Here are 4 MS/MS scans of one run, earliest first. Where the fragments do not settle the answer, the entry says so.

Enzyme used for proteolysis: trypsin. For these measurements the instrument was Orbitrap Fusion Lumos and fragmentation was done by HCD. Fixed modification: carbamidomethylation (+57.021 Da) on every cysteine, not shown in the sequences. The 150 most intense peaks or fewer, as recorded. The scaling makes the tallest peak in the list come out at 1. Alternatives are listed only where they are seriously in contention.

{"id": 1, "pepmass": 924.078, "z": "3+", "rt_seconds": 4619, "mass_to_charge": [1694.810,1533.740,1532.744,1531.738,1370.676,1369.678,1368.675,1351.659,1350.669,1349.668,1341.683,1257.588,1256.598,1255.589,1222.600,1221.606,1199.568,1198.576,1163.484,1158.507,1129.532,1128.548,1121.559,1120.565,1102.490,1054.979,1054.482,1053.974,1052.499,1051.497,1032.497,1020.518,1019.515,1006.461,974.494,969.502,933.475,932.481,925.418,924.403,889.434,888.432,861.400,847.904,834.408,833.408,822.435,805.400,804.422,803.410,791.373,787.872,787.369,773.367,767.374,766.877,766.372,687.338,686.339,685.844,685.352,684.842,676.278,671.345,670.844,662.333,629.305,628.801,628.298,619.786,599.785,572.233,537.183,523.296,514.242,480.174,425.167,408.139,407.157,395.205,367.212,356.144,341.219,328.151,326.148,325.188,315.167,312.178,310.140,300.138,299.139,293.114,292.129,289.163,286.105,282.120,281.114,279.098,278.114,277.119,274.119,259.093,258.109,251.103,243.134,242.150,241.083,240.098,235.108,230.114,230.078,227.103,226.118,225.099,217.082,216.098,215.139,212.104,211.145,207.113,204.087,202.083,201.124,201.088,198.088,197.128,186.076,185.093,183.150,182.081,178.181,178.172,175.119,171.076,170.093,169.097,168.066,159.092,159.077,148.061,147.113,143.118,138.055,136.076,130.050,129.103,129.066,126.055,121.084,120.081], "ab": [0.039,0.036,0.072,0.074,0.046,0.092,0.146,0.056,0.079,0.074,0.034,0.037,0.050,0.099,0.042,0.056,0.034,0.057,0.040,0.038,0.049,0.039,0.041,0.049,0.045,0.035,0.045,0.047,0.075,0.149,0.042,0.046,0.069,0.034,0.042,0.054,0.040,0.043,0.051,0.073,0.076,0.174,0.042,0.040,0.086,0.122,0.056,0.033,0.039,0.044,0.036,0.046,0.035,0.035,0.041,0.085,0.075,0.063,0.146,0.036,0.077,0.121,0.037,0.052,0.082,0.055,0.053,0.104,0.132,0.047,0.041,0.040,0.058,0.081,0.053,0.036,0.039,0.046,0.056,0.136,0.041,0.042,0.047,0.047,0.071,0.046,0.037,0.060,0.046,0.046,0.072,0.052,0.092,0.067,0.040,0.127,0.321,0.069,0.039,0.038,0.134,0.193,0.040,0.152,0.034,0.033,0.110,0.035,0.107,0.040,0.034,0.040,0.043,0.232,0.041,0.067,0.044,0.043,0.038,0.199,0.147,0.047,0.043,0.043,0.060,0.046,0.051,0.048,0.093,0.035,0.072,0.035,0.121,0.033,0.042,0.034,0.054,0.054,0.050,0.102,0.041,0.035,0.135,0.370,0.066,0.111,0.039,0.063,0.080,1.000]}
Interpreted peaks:
immonium F 120.081
immonium F M+1 121.084
immonium Y 136.076
b2+ 225.099
internal-SFG-H2O 274.119
y2+ 281.114
y2+ M+1 282.120
internal-SFG 292.129
internal-PMA 300.138
a4+ 367.212
b4+ 395.205
y4-H2O+ 407.157
y4+ 425.167
internal-YNSD 480.174
b5+ 523.296
y5+ 572.233
b11++ 599.785
b12-NH3++ 619.786
b12++ 628.298
b12++ M+1 628.801
b12++ M+2 629.305
internal-PMAFND 676.278
b13++ 684.842
b14++ 766.372
b14++ M+1 766.877
b14++ M+2 767.374
b8-NH3+ 805.400
b8+ 822.435
b15++ 847.904
b9+ 969.502
b11+ 1198.576
b12+ 1255.589
b12+ M+1 1256.598
b13-H2O+ 1350.669
b13+ 1368.675
b13+ M+1 1369.678
b13+ M+2 1370.676
b14+ 1531.738
b14+ M+1 1532.744
b14+ M+2 1533.740
b15+ 1694.810
Ranking:
  SHGLKPMAFNDGIYYNSDTSFGSFD - 99%
Formula: C124H172N30O41S
Monoisotopic mass: 2769.2017 Da
Bonds covered: 13 of 24
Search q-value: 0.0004

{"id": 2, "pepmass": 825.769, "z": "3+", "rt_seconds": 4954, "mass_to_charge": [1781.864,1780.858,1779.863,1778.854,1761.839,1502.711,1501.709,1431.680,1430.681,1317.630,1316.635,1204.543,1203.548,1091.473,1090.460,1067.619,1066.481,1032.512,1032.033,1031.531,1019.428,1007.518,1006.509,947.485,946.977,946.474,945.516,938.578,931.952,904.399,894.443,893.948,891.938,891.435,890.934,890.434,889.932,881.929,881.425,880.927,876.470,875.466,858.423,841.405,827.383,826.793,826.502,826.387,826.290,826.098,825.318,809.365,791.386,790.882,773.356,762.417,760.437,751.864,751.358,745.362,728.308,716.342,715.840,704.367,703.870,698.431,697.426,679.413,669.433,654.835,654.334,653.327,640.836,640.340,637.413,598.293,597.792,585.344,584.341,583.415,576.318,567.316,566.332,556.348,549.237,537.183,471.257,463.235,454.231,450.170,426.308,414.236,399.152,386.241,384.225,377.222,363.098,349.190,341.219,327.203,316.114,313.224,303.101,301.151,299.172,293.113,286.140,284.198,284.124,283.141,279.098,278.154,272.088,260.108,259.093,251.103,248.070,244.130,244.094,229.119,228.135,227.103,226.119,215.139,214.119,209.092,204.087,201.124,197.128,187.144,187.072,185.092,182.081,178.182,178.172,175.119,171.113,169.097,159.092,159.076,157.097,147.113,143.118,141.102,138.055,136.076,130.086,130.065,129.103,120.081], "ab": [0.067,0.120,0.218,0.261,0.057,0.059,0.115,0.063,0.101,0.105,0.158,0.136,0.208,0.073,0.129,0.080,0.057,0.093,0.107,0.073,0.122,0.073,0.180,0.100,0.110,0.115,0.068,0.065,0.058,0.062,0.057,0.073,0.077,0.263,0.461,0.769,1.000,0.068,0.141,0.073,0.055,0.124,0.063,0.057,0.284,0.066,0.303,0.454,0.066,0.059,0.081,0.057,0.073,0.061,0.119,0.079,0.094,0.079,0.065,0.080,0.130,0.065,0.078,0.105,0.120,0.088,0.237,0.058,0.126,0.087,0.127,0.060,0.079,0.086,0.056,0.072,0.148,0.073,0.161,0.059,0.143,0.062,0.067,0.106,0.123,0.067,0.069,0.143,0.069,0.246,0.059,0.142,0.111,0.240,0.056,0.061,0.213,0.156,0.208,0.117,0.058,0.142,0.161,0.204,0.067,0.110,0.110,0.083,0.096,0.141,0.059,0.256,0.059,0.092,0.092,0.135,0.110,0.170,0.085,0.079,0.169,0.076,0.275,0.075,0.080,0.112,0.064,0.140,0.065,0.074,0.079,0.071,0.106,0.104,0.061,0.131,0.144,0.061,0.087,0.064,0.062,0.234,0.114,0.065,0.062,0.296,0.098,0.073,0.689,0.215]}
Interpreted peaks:
y1-H2O+ 129.103
y1-NH3+ 130.086
y1+ 147.113
b2-H2O+ 226.119
b2-NH3+ 227.103
internal-GIG 228.135
b2+ 244.130
y2+ 278.154
b3-H2O+ 283.141
b3-NH3+ 284.124
internal-IGL 284.198
internal-LNA 299.172
b3+ 301.151
internal-ILN 341.219
y3+ 349.190
a4+ 386.241
b4+ 414.236
b5-NH3+ 454.231
y4+ 463.235
b5+ 471.257
a6+ 556.348
b6-H2O+ 566.332
b6-NH3+ 567.316
y5+ 576.318
b6+ 584.341
b6+ M+1 585.344
a7+ 669.433
b7-H2O+ 679.413
b7+ 697.426
b7+ M+1 698.431
y7+ 760.437
y15++ 790.882
y15++ M+1 791.386
y16++ 841.405
b17++ 858.423
y8+ 875.466
y8+ M+1 876.470
y17-H2O++ 880.927
y17-NH3++ 881.425
y17-NH3++ M+1 881.929
y17++ 889.932
y17++ M+1 890.434
y17++ M+2 890.934
y17++ M+3 891.435
b18++ 893.948
b18++ M+1 894.443
y18++ 946.474
y18++ M+1 946.977
y18++ M+2 947.485
y9+ 1006.509
y9+ M+1 1007.518
y20++ 1031.531
y20++ M+1 1032.033
y17-NH3+ 1761.839
y17+ 1778.854
y17+ M+1 1779.863
y17+ M+2 1780.858
y17+ M+3 1781.864
Ranking:
  DKGIGLIPTVN(-17.03)SPGHMDAILNAMK - 65%

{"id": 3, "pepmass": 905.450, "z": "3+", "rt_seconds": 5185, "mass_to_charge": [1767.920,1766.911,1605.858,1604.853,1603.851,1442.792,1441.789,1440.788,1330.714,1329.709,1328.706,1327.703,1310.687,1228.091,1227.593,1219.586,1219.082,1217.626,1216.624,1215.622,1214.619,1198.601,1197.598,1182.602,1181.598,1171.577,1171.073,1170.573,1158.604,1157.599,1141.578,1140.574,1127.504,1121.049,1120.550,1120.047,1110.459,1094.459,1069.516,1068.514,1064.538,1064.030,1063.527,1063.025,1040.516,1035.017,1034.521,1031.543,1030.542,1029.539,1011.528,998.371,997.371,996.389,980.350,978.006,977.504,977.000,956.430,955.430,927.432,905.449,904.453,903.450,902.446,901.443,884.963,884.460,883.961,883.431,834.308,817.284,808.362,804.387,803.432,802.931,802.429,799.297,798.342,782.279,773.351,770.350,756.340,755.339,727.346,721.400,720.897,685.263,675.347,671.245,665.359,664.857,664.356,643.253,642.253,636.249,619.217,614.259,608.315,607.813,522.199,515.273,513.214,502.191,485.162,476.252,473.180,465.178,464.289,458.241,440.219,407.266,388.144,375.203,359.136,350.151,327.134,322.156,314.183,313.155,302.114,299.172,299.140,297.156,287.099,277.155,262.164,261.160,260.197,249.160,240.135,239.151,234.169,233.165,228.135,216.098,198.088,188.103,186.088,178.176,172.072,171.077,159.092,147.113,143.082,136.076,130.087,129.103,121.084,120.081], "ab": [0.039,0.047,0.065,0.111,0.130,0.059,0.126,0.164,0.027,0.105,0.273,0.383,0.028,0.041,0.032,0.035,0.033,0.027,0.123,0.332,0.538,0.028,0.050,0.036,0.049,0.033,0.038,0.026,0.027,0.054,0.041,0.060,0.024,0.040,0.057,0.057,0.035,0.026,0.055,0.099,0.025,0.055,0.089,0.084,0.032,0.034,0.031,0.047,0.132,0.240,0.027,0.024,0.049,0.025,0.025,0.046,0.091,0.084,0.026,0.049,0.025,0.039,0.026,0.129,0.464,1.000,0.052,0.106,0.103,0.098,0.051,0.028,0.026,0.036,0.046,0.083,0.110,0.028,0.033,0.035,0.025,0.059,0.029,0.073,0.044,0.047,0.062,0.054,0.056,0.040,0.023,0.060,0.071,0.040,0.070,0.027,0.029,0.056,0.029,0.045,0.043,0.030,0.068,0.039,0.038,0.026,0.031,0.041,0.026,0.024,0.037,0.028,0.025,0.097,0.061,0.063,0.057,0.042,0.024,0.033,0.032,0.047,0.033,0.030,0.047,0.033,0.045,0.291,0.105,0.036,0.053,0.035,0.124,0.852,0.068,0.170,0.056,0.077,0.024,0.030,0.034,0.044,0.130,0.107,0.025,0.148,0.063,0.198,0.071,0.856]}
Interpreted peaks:
immonium F 120.081
immonium F M+1 121.084
y1-H2O+ 129.103
y1-NH3+ 130.087
immonium Y 136.076
y1+ 147.113
immonium W 159.092
internal-NG 172.072
internal-GQ 186.088
internal-NT-CO 188.103
internal-NT-H2O 198.088
internal-NT 216.098
internal-LN 228.135
a2+ 233.165
a2+ M+1 234.169
internal-YI-CO 249.160
y2+ 260.197
b2+ 261.160
b2+ M+1 262.164
internal-YI 277.155
internal-NGD 287.099
internal-YY-CO 299.140
internal-LGQ 299.172
internal-DW 302.114
internal-GQK 314.183
internal-WY-CO 322.156
internal-YY 327.134
internal-WY 350.151
internal-GDW 359.136
b3+ 375.203
internal-TNGD 388.144
y3+ 407.266
internal-YYI 440.219
b4-H2O+ 458.241
y4+ 464.289
internal-DWY 465.178
internal-NGDW 473.180
b4+ 476.252
internal-WYY 513.214
y10++ 515.273
internal-GDWY 522.199
y12++ 607.813
y12++ M+1 608.315
y13++ 664.356
y13++ M+1 664.857
y13++ M+2 665.359
y7+ 675.347
y14++ 720.897
y14++ M+1 721.400
y15++ 802.429
y15++ M+1 802.931
y15++ M+2 803.432
y8+ 804.387
y9-H2O+ 883.431
y16++ 883.961
y16++ M+1 884.460
y16++ M+2 884.963
y9+ 901.443
y9+ M+1 902.446
y9+ M+2 903.450
y9+ M+3 904.453
parent+++ 905.449
y17++ 977.000
y17++ M+1 977.504
y17++ M+2 978.006
y10-H2O+ 1011.528
y10+ 1029.539
y10+ M+1 1030.542
y10+ M+2 1031.543
y18++ 1034.521
y18++ M+1 1035.017
y19++ 1063.025
y19++ M+1 1063.527
y19++ M+2 1064.030
y19++ M+3 1064.538
b9-NH3+ 1094.459
y20++ 1120.047
y20++ M+1 1120.550
y20++ M+2 1121.049
y11-NH3+ 1140.574
y11-NH3+ M+1 1141.578
y11+ 1157.599
y11+ M+1 1158.604
y21++ 1170.573
y21++ M+1 1171.073
y21++ M+2 1171.577
y12-NH3+ 1197.598
y12-NH3+ M+1 1198.601
y12+ 1214.619
y12+ M+1 1215.622
y12+ M+2 1216.624
y12+ M+3 1217.626
y22++ 1227.593
y22++ M+1 1228.091
y13-NH3+ 1310.687
y13+ 1327.703
y13+ M+1 1328.706
y13+ M+2 1329.709
y13+ M+3 1330.714
y14+ 1440.788
y14+ M+1 1441.789
y14+ M+2 1442.792
y15+ 1603.851
y15+ M+1 1604.853
y15+ M+2 1605.858
y16+ 1766.911
y16+ M+1 1767.920
Ranking:
  FLNTNGDWYYILGQKPED(-18.01)GGGFLK - 85%
Formula: C128H180N30O36
Monoisotopic mass: 2713.3177 Da
Bonds covered: 20 of 23
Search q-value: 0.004

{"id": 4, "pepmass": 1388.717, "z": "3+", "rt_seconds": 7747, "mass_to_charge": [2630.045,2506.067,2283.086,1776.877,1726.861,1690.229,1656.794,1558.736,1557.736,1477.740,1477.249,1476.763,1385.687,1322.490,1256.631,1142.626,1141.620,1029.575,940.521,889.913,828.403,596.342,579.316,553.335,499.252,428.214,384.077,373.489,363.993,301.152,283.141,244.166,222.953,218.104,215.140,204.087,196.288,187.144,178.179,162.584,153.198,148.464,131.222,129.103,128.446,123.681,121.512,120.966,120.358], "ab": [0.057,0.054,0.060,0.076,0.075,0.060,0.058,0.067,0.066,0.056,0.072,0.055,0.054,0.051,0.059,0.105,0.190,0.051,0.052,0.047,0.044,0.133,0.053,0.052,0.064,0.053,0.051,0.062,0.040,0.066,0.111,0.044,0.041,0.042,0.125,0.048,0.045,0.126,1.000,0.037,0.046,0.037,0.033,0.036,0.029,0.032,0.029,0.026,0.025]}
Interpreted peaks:
y1-H2O+ 129.103
a2+ 187.144
b2+ 215.140
y2+ 244.166
internal-VNS-H2O 283.141
internal-VNS 301.152
internal-VAQE 428.214
b6-H2O+ 596.342
y11+ 1141.620
y11+ M+1 1142.626
y12+ 1256.631
y13+ 1385.687
y28++ 1476.763
y15+ 1557.736
y15+ M+1 1558.736
y16+ 1656.794
y22+ 2283.086
Ranking:
  TLVNSVVAQEAVTQIVEVGTMVTHVGDEN(+0.98)GQAAIAEEKPK isolated at M+1 - 50%